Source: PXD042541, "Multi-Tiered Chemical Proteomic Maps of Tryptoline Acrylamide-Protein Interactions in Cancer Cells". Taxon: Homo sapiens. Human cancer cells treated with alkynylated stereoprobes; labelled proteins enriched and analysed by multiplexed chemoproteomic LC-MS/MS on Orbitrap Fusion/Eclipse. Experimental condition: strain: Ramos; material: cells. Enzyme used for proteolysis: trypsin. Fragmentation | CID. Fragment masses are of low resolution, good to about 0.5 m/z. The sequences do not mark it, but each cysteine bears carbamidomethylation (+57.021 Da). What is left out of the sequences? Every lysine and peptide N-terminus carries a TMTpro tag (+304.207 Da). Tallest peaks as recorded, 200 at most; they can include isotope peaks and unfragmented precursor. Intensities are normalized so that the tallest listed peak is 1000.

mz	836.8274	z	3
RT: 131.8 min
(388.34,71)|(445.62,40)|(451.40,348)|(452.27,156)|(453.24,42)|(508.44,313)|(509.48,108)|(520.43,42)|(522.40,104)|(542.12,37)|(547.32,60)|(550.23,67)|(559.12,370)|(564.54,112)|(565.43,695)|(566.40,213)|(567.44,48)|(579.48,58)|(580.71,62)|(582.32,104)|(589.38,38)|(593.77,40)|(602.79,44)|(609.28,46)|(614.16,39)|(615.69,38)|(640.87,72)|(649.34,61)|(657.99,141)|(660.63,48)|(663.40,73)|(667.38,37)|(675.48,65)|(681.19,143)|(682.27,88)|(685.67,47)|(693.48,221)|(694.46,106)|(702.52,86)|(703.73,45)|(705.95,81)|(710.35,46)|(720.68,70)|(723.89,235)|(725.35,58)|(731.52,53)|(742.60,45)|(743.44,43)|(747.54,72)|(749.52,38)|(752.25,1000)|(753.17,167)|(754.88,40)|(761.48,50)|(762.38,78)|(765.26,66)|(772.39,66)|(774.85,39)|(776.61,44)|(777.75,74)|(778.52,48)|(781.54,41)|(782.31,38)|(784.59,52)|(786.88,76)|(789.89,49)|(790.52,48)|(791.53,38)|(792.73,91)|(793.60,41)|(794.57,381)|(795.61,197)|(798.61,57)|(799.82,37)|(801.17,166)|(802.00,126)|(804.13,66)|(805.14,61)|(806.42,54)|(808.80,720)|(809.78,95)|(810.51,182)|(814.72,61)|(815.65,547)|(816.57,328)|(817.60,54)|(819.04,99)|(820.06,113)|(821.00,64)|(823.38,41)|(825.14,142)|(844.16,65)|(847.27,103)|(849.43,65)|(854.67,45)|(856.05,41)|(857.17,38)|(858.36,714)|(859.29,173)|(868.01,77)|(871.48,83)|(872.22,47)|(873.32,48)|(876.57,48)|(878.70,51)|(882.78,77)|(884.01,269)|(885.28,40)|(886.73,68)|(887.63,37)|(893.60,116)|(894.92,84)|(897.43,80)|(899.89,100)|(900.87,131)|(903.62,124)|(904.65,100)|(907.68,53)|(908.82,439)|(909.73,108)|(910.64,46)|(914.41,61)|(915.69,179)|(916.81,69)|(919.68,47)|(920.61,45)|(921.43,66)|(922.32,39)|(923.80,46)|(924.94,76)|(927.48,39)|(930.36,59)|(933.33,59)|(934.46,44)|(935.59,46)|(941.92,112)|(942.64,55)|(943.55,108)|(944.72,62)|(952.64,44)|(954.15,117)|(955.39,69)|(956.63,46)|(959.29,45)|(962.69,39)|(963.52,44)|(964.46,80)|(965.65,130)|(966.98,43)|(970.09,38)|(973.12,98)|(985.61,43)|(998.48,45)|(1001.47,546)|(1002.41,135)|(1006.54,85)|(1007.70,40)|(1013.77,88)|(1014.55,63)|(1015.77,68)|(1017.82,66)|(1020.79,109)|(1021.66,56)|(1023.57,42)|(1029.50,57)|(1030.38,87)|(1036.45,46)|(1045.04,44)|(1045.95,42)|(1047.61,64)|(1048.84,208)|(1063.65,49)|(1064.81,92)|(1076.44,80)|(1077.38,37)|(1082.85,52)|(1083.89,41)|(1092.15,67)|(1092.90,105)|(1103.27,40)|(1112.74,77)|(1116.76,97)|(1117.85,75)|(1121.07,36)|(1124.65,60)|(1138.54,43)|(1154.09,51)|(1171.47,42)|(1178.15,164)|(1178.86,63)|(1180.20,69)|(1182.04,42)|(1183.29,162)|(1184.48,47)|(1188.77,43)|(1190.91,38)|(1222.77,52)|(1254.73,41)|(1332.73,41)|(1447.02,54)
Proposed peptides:
  GTVIEVNVSELGLVTQGGK - 99%
Matched intensity: 35%
Bond coverage: 10 of 18
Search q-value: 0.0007
Source protein: Ribosome biogenesis protein NSA2 homolog (NSA2, O95478)
Protein positions: 217-235
Species: Homo sapiens
Measured neutral mass: 2507.460 Da
Order not shown by the fragments: G1-V6, N7-V8, S9-E10, L11-G12
Fragment matches: 451.40 = y1; 508.44 = y2; 565.43 = y3; 693.48 = y4; 794.57 = y5; 893.60 = y6; 903.62 = b6; 1116.76 = b8; 559.12 = b8²⁺; 1332.73 = b10; 752.25 = b12²⁺; 808.80 = b13²⁺; 858.36 = b14²⁺; 908.82 = b15²⁺; 1001.47 = b17²⁺; 657.99 = b10-H2O²⁺; 1020.79 = b18-H2O²⁺; 509.48 = y2 isotope; 566.40 = y3 isotope; 694.46 = y4 isotope; 795.61 = y5 isotope; 1117.85 = b8 isotope